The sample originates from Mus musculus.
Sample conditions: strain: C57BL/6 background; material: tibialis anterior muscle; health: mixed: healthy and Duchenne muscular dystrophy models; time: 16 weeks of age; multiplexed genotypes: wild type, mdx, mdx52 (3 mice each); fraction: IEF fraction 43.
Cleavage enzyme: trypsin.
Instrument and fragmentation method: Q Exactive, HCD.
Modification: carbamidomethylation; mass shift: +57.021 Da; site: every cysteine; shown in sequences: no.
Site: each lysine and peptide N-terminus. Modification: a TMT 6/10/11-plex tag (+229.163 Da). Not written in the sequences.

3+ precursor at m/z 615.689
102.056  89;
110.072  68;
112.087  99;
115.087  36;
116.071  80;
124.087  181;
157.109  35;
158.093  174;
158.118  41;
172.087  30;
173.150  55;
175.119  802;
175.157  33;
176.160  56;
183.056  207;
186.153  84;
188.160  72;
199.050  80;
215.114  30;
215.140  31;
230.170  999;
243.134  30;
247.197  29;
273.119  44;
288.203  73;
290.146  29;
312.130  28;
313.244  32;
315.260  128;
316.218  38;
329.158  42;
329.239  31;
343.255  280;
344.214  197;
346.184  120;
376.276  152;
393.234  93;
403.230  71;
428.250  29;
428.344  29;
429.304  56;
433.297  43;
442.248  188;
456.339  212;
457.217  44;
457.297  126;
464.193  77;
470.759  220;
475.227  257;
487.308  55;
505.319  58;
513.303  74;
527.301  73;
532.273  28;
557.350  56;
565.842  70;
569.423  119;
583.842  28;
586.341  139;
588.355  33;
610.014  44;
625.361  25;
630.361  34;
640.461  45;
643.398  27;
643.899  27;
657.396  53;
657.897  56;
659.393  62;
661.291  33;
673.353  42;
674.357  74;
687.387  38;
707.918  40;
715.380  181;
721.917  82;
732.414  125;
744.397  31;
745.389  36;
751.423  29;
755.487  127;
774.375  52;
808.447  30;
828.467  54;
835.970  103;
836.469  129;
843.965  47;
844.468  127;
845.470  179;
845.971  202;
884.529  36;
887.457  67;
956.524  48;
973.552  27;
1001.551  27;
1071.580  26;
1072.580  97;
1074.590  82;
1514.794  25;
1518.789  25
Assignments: 102.056 is immonium E, 112.087 is immonium R-NH3, 157.109 is y1-H2O, 158.093 is y1-NH3, 175.119 is y1, 230.170 is cleaved tag, 273.119 is y2-NH3, 290.146 is y2, 316.218 is a1, 344.214 is b1, 403.230 is y3, 429.304 is a2, 457.297 is b2, 532.273 is y4, 565.842 is y7 2+, 586.341 is b3, 610.014 is p-NH3 3+, 630.361 is y8 2+, 657.396 is b7 2+, 657.897 is b7 2+ isotope, 687.387 is a4, 715.380 is b4, 721.917 is b8 2+, 751.423 is y10 2+, 828.467 is b5, 835.970 is b10 2+, 836.469 is b10 2+ isotope, 956.524 is b6
Leading candidate: NLEELQKEIDR
Confidence: 99%
PTMs: only the fixed ones
Elemental formula: C74[13C]8H139N19[15N]2O26
Share of listed intensity explained: 41%
Bonds covered: 10 of 10
Taxon: Mus musculus
Residues whose order the peaks leave open: none
Probable co-eluting peptide: LLLADENGR, 2+, precursor 615.36. Ions: 346.184 is y3, 456.339 is b2, 475.227 is y4, 569.423 is b3, 640.461 is b4, 661.291 is y6, 755.487 is b5, 774.375 is y7, 884.529 is b6, 887.457 is y8